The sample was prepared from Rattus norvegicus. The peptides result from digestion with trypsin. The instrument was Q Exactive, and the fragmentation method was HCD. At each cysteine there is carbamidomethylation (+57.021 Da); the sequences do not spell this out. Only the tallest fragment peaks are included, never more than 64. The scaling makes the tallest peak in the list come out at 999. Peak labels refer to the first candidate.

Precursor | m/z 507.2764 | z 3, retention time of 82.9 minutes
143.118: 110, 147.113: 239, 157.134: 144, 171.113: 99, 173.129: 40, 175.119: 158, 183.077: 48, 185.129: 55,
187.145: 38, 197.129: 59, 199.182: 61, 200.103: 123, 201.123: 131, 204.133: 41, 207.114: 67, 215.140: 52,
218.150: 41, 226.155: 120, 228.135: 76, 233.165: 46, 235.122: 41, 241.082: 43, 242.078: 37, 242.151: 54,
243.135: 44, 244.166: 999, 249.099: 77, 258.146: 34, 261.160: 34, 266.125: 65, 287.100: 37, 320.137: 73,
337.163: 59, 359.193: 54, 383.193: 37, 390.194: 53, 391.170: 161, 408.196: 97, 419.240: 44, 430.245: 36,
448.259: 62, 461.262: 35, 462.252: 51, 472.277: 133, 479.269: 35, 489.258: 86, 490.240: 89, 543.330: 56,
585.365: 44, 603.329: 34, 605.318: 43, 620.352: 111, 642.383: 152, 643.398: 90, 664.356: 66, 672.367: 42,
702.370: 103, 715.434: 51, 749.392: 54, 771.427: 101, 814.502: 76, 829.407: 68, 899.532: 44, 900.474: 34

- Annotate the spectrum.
  147.113 = y1, 244.166 = y2, 359.193 = y3, 472.277 = y4, 585.365 = y5, 642.383 = y6, 771.427 = y7, 900.474 = y8, 266.125 = b2, 337.163 = b3, 408.196 = b4, 620.352 = b6, 749.392 = b7, 226.155 = y2-H2O, 249.099 = b2-NH3, 320.137 = b3-NH3, 390.194 = b4-H2O, 391.170 = b4-NH3, 489.258 = b5-H2O, 490.240 = b5-NH3, 603.329 = b6-NH3, 143.118 = internal AV-CO, 171.113 = internal AV, 215.140 = internal LE-CO, 242.151 = internal AAV, 243.135 = internal LE

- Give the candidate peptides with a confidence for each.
  1) QHAAVLEEGILDPK	high

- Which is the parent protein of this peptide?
  3'-phosphoadenosine 5'-phosphosulfate synthase 2 (Papss2, F7FL77), residues 465 to 478 (shared; other genes: 1).

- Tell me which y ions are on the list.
  y1, y2, y3, y4, y5, y6, y7 and y8.